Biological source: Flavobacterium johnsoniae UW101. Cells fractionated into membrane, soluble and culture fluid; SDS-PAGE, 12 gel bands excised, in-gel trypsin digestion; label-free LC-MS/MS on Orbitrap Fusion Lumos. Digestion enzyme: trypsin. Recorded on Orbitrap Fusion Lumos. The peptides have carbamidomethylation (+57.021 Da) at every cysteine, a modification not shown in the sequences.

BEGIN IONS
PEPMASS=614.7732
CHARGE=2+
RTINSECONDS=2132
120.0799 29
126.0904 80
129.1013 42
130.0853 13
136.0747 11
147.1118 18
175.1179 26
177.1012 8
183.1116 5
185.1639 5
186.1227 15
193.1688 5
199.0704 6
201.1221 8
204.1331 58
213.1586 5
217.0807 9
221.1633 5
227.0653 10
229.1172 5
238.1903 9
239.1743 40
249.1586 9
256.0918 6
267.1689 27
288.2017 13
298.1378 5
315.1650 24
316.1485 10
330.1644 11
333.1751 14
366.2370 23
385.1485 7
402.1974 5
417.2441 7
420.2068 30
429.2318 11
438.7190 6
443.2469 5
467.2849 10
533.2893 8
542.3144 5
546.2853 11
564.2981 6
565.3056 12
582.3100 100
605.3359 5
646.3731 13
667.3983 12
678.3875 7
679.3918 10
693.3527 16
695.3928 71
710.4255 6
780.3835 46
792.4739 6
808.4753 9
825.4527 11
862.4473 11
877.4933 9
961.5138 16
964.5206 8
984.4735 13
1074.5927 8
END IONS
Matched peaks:
y1	175.1179
y2	288.2017
y3	417.2441
y4	546.2853
y5	693.3527
y6	780.3835
y8	984.4735
b2-H2O	227.0653
a2	217.0807
F immonium	120.0799
First choice: EDGFSFEEIR
Confidence: 0.99
Modifications: none | Chemical formula: C54H77N13O20 | Mass error: -7.3 ppm | Protein: Glu/Leu/Phe/Val dehydrogenase, C terminal (Fjoh_0457, A5FMS4) | Location: 245-254 | Protein's organism: Flavobacterium johnsoniae | Measured neutral mass: 1227.532 Da | Order not fixed by the main ion series: E1-D2, G3-F4